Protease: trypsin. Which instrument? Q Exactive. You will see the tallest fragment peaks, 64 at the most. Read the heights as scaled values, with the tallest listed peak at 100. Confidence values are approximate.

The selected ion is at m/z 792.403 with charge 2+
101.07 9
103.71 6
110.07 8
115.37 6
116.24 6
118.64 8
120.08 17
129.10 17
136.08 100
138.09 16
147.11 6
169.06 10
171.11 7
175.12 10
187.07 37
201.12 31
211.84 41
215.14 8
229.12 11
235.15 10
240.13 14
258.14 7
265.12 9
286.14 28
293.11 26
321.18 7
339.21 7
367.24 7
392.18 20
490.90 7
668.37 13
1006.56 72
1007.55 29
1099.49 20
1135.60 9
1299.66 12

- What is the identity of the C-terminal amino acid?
  Lysine, written K.

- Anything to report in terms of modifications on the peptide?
  No, nothing to report.

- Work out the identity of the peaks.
  * 101.07 = Q immonium
* 120.08 = F immonium
* 129.10 = y1-H2O
* 136.08 = Y immonium
* 147.11 = y1
* 169.06 = b2-H2O
* 187.07 = b2
* 201.12 = int. TV
* 258.14 = a3
* 265.12 = int. YE-CO
* 286.14 = b3
* 293.11 = int. YE
* 321.18 = y3
* 339.21 = int. PQL
* 392.18 = int. VYE
* 668.37 = y6
* 1006.56 = y9
* 1135.60 = y10

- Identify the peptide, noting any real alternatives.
  1) EGVYEPQLFTVSSK: very strong, 99%

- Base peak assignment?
  The peak at m/z 136.08 is assigned to Y immonium, which represents the immonium ion of tyrosine.